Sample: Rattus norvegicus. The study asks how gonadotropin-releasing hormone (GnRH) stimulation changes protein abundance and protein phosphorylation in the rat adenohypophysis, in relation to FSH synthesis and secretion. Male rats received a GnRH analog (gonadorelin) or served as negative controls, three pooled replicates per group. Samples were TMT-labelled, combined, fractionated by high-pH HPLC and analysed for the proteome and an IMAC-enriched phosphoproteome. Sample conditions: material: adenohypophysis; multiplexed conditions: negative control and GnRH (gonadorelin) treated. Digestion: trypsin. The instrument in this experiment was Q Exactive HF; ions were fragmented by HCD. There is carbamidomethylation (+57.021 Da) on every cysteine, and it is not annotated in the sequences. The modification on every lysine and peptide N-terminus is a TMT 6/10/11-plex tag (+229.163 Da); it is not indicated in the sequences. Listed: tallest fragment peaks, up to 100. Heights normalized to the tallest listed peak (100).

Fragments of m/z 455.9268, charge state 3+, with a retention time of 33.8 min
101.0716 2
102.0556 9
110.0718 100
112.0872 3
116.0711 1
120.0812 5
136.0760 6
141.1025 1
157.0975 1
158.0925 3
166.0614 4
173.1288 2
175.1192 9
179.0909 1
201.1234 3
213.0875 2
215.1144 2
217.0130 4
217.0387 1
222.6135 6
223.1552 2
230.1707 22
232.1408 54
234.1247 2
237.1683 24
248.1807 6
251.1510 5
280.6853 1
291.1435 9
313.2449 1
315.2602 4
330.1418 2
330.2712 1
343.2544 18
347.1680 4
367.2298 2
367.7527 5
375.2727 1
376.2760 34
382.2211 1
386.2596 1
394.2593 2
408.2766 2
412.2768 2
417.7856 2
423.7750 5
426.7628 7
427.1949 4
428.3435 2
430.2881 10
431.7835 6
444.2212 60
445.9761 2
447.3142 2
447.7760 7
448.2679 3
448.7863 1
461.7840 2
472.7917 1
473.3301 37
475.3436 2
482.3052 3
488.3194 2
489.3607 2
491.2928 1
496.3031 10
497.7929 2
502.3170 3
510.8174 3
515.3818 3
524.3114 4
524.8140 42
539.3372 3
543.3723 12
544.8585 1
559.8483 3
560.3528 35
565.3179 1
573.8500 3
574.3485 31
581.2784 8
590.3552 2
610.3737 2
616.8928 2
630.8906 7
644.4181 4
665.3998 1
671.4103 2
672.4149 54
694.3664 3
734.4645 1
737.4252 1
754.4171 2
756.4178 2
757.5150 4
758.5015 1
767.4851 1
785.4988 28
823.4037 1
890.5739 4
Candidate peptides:
- LSIELHPDGR [99%]
Modifications: only the fixed ones | Chemical formula: C57[13C]4H101N16[15N]O18 | Calculated mass: 1364.7615 Da | Precursor mass error: -2.1 ppm | Intensity explained: 55% | Precursor neutral mass: 1364.759 Da | Order not shown by the fragments: none
Peak identities: [(175.1192, "y(1)"), (232.1408, "y(2)"), (347.1680, "y(3)"), (444.2212, "y(4)"), (222.6135, "y(4)^2"), (581.2784, "y(5)"), (291.1435, "y(5)^2"), (694.3664, "y(6)"), (823.4037, "y(7)"), (343.2544, "b(1)"), (430.2881, "b(2)"), (543.3723, "b(3)"), (672.4149, "b(4)"), (785.4988, "b(5)"), (461.7840, "b(6)^2"), (158.0925, "y(1)-17"), (215.1144, "y(2)-17"), (330.1418, "y(3)-17"), (427.1949, "y(4)-17"), (412.2768, "b(2)-18"), (767.4851, "b(5)-18"), (315.2602, "a(1)"), (515.3818, "a(3)"), (644.4181, "a(4)"), (173.1288, "int. SI-28"), (201.1234, "int. SI"), (213.0875, "int. PD"), (223.1552, "int. LH-28"), (251.1510, "int. LH"), (102.0556, "Imm-E"), (110.0718, "Imm-H"), (112.0872, "Imm-R-17"), (230.1707, "cleaved tag")]